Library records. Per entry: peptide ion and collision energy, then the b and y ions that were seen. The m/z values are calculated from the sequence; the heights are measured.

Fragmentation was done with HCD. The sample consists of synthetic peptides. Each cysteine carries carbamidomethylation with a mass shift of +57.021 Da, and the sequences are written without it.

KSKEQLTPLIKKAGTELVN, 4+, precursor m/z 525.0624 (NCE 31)
133.06 [100.0%] [y1];
216.13 [2.0%] [b2];
232.13 [14.0%] [y2];
344.23 [1.0%] [b3];
357.71 [2.0%] [b6(2+)];
408.23 [16.0%] [b7(2+)];
456.76 [7.0%] [b8(2+)];
513.30 [13.0%] [b9(2+)];
542.33 [1.0%] [y15(3+)];
569.85 [5.0%] [b10(2+)];
585.01 [10.0%] [b16(3+)];
585.34 [8.0%] [y16(3+)];
601.33 [3.0%] [b5];
622.71 [21.0%] [b17(3+)];
655.73 [4.0%] [b18(3+)];
714.41 [4.0%] [b6];
815.46 [16.0%] [b7];
877.01 [5.0%] [b16(2+)];
877.51 [5.0%] [y16(2+)];
933.56 [11.0%] [b17(2+)];
1025.60 [2.0%] [b9]

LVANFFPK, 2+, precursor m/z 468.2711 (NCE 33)
147.11 [19.0%] [y1];
213.16 [29.0%] [b2];
244.17 [99.0%] [y2];
391.23 [22.0%] [y3];
538.30 [9.0%] [y4];
652.35 [11.0%] [y5];
723.38 [100.0%] [y6];
822.45 [25.0%] [y7]

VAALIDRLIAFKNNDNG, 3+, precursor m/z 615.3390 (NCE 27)
171.11 [39.0%] [b2];
190.08 [3.0%] [y2];
242.15 [21.0%] [b3];
355.23 [6.0%] [b4];
370.23 [6.0%] [b7(2+)];
426.77 [3.0%] [b8(2+)];
631.34 [6.0%] [y11(2+)];
661.29 [8.0%] [y6];
688.85 [13.0%] [y12(2+)];
739.45 [5.0%] [b7];
745.39 [45.0%] [y13(2+)];
801.93 [29.0%] [y14(2+)];
808.36 [8.0%] [y7];
827.97 [8.0%] [b15(2+)];
837.45 [100.0%] [y15(2+)];
852.53 [10.0%] [b8];
872.97 [45.0%] [y16(2+)];
879.40 [15.0%] [y8];
965.61 [3.0%] [b9];
992.48 [3.0%] [y9];
1036.65 [3.0%] [b10]

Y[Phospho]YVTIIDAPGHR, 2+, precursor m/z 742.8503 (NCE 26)
175.12 [18.0%] [y1];
312.18 [2.0%] [y2];
407.10 [48.0%] [b2];
466.25 [36.0%] [y4];
506.17 [37.0%] [b3];
537.29 [42.0%] [y5];
539.80 [9.0%] [y10(2+)];
607.22 [30.0%] [b4];
652.32 [56.0%] [y6];
720.30 [27.0%] [b5];
765.40 [100.0%] [y7];
833.38 [9.0%] [b6];
878.48 [31.0%] [y8];
948.41 [10.0%] [b7];
979.53 [42.0%] [y9];
1078.60 [28.0%] [y10]

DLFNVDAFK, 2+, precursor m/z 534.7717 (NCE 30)
147.11 [8.0%] [y1];
229.12 [36.0%] [b2];
294.18 [11.0%] [y2];
365.22 [12.0%] [y3];
376.19 [4.0%] [b3];
420.72 [8.0%] [y7(2+)];
480.25 [17.0%] [y4];
579.31 [21.0%] [y5];
589.30 [2.0%] [b5];
693.36 [57.0%] [y6];
704.33 [2.0%] [b6];
840.43 [100.0%] [y7]

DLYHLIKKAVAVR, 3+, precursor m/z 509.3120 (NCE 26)
175.12 [9.0%] [y1];
229.12 [33.0%] [b2];
274.19 [4.0%] [y2];
322.22 [50.0%] [y6(2+)];
345.22 [23.0%] [y3];
386.26 [18.0%] [y7(2+)];
392.18 [3.0%] [b3];
442.81 [15.0%] [y8(2+)];
444.29 [37.0%] [y4];
499.35 [32.0%] [y9(2+)];
506.30 [56.0%] [b8(2+)];
515.33 [69.0%] [y5];
529.24 [13.0%] [b4];
541.82 [33.0%] [b9(2+)];
567.88 [69.0%] [y10(2+)];
591.36 [13.0%] [b10(2+)];
626.87 [3.0%] [b11(2+)];
642.32 [16.0%] [b5];
643.42 [13.0%] [y6];
649.41 [100.0%] [y11(2+)];
676.41 [3.0%] [b12(2+)];
705.95 [1.0%] [y12(2+)];
755.41 [14.0%] [b6];
771.52 [3.0%] [y7];
883.50 [6.0%] [b7];
884.60 [1.0%] [y8];
997.69 [2.0%] [y9]

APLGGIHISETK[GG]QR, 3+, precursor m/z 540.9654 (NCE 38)
169.10 [13.0%] [b2];
175.12 [15.0%] [y1];
303.18 [2.0%] [y2];
339.20 [1.0%] [b4];
488.26 [1.0%] [y7(2+)];
545.32 [4.0%] [y3];
556.79 [22.0%] [y8(2+)];
641.85 [3.0%] [y10(2+)];
646.36 [19.0%] [y4];
670.36 [18.0%] [y11(2+)];
726.90 [23.0%] [y12(2+)];
775.41 [16.0%] [y5];
862.44 [100.0%] [y6];
975.52 [48.0%] [y7];
1112.58 [16.0%] [y8]

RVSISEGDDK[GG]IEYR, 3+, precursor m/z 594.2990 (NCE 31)
175.12 [14.0%] [y1];
256.18 [3.0%] [b2];
272.17 [2.0%] [b5(2+)];
290.66 [1.0%] [y4(2+)];
338.18 [53.0%] [y2];
343.21 [9.0%] [b3];
411.73 [14.0%] [y5(2+)];
456.29 [34.0%] [b4];
467.22 [73.0%] [y3];
469.24 [12.0%] [y6(2+)];
526.75 [8.0%] [y7(2+)];
543.32 [29.0%] [b5];
555.26 [10.0%] [y8(2+)];
580.31 [100.0%] [y4];
601.29 [11.0%] [b10(2+)];
657.84 [2.0%] [b11(2+)];
663.30 [3.0%] [y10(2+)];
672.37 [36.0%] [b6];
722.36 [2.0%] [b12(2+)];
729.39 [16.0%] [b7];
822.45 [13.0%] [y5];
844.42 [35.0%] [b8];
937.47 [13.0%] [y6];
959.44 [30.0%] [b9];
1052.50 [8.0%] [y7];
1109.52 [11.0%] [y8];
1201.58 [3.0%] [b10];
1238.56 [2.0%] [y9]

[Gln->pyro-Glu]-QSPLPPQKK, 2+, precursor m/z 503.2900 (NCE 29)
147.11 [4.0%] [y1];
275.21 [2.0%] [y2];
296.12 [46.0%] [b3];
299.19 [12.0%] [y5(2+)];
403.27 [1.0%] [y3];
404.26 [15.0%] [y7(2+)];
409.21 [11.0%] [b4];
500.32 [14.0%] [y4];
597.37 [100.0%] [y5];
710.46 [3.0%] [y6]